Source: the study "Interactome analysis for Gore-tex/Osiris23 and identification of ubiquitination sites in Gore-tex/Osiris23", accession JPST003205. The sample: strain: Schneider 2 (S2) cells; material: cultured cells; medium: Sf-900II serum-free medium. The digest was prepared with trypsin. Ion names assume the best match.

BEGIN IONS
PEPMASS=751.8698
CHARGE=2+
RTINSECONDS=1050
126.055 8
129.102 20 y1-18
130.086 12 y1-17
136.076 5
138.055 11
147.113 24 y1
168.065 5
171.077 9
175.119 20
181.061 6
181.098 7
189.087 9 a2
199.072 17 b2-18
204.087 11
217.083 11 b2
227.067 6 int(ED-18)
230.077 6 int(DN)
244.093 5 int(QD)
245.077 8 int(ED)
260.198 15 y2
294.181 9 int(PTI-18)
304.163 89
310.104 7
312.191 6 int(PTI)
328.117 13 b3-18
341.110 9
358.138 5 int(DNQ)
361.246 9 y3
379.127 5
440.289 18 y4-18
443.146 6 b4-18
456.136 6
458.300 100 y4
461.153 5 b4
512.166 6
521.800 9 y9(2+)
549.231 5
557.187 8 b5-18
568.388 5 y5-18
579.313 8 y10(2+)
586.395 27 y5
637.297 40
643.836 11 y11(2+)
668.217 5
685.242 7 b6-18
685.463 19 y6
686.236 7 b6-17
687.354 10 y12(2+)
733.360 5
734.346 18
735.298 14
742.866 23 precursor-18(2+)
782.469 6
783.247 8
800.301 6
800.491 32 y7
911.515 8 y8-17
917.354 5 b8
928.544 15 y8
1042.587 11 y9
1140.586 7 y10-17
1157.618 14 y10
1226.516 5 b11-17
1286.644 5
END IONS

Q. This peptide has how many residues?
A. 13 amino acid residues.

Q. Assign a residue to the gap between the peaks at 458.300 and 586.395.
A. Difference 128.095, in line with lysine (K) (residue mass 128.095).

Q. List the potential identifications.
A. ESEDNQDVKPTIK
Confidence in the match: 99%
Alternatives: none in contention

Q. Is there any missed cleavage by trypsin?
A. There are none.